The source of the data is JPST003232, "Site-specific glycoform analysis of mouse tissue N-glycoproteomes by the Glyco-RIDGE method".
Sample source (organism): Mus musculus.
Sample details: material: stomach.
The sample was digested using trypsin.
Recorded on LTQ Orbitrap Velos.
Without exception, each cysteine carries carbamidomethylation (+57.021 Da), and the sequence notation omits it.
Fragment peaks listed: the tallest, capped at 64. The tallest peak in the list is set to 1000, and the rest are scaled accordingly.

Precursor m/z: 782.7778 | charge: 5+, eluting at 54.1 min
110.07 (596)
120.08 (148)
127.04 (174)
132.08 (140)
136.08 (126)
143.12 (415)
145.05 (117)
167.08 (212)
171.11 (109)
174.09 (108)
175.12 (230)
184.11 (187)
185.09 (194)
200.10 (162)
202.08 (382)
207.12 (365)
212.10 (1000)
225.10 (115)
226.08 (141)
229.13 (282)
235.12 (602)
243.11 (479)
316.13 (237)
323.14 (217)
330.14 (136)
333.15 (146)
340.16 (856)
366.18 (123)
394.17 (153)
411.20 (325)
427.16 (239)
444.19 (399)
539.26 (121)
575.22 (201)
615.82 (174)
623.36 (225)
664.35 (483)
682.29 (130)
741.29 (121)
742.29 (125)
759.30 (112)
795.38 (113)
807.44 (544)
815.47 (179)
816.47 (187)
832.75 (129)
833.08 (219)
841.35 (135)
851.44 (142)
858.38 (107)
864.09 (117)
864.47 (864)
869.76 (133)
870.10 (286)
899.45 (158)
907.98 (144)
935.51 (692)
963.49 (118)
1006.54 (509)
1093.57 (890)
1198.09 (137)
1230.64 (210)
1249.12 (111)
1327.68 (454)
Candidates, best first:
* NSNQMTTVPNQAQTGGNSHQLSVSTPHSAAGPSPHTLR (0.90)
PTMs: none
Calculated mass: 3908.8572 Da
Precursor mass error: -1.2 ppm
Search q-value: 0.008
Protein: Rho GTPase-activating protein 17 (Arhgap17, Q3UIA2)
Protein's organism: Mus musculus
Neutral mass: 3908.853 Da
Identified fragments:
| m/z | ion |
|---|---|
| 175.12 | y1 |
| 623.36 | y5 |
| 807.44 | y7 |
| 864.47 | y8 |
| 935.51 | y9 |
| 1006.54 | y10 |
| 1093.57 | y11 |
| 1230.64 | y12 |
| 615.82 | y12^2 |
| 1327.68 | y13 |
| 664.35 | y13^2 |
| 851.44 | y17^2 |
| 907.98 | y18^2 |
| 1198.09 | y24^2 |
| 832.75 | y25^3 |
| 202.08 | b2 |
| 316.13 | b3 |
| 444.19 | b4 |
| 575.22 | b5 |
| 963.49 | y19-NH3^2 |
| 427.16 | b4-NH3 |
| 759.30 | b7-H2O |
| 858.38 | b8-H2O |
| 174.09 | a2 |
| 167.08 | int. PS-H2O |
| 184.11 | int. PN-CO |
| 185.09 | int. PS |
| 200.10 | int. QA |
| 207.12 | int. PH-CO |
| 212.10 | int. PN |
| 225.10 | int. SH |
| 235.12 | int. PH |
| 243.11 | int. NQ |
| 330.14 | int. SNQ |
| 340.16 | int. PNQ |
| 411.20 | int. PNQA |
| 539.26 | int. PNQAQ |
| 110.07 | imm H |
| 833.08 | y25^3 isotope |